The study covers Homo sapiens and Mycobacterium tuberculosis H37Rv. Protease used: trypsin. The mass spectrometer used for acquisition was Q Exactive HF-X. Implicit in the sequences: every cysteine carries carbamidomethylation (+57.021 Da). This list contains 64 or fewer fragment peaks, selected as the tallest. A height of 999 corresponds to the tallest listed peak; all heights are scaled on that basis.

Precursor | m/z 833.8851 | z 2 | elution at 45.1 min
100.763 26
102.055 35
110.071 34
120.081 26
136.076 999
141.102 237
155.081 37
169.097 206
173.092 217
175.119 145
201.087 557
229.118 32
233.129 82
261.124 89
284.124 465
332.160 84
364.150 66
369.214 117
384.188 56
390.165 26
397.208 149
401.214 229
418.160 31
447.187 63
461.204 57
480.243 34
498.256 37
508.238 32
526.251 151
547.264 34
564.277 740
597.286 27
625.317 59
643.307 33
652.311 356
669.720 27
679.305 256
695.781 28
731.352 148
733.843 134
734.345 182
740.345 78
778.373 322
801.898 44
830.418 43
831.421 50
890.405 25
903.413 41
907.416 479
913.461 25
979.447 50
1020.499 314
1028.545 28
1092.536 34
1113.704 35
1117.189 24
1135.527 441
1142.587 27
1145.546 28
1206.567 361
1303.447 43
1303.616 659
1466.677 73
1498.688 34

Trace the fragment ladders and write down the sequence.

In neutral form, the 2+ precursor at m/z 833.8851 has a mass of 1665.756 Da.

From the C-terminus, the y series, with water plus one proton (19.018) as its origin:
y1 175.119: +156.101 = R
y3 401.214: +226.095 = a gap that fits E + P (order open)
y4 564.277: +163.063 = Y
y5 679.305: +115.028 = D
y6 778.373: +99.068 = V
y7 907.416: +129.043 = E
y8 1020.499: +113.083 = L/I
y9 1135.527: +115.028 = D
y10 1206.567: +71.040 = A
y11 1303.616: +97.049 = P
y12 1466.677: +163.061 = Y
Difference between MH+ and the last y ion: 200.09 = a gap that fits A + E (order open)

b ions in order from the N-terminus, measured from a proton (1.007):
b2 201.087: +200.080 = a gap that fits A + E (order open)
b3 364.150: +163.063 = Y
b4 461.204: +97.054 = P

From these steps alone: [200.080 Da]YPADLEVDY[226.095 Da]R. L is written for L/I.

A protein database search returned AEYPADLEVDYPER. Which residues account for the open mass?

Gap 200.080 -> AE (200.080)
Gap 226.095 -> PE (226.095)
Total: 1665.752 Da calculated, 1665.756 Da from the precursor.

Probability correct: 0.99
Peaks accounted for: 136.076: imm Y, 564.277: y4, 1303.616: y11, 201.087: b2, 907.416: y7, 284.124: internal-PAD, 1135.527: y9, 1206.567: y10, 652.311: y11++, 778.373: y6, 1020.499: y8, 679.305: y5, 401.214: y3, 173.092: a2, 734.345: y12++ isotope, 526.251: internal-PADLE, 397.208: internal-PADL, 175.119: y1, 733.843: y12++, 261.124: internal-YP, 233.129: internal-YP-CO, 1466.677: y12, 364.150: b3, 447.187: internal-YPAD, 625.317: internal-PADLEV, 461.204: b4, 384.188: y3-NH3, 102.055: imm E, 643.307: y11-H2O++, 229.118: internal-DL, 390.165: internal-EYP
Apparently also in the isolation window: APYENLM[Oxidation]VPSPSMGR [z=2] - 169.097: b2, 332.160: b3, 547.264: y5, 731.352: y7, 830.418: y8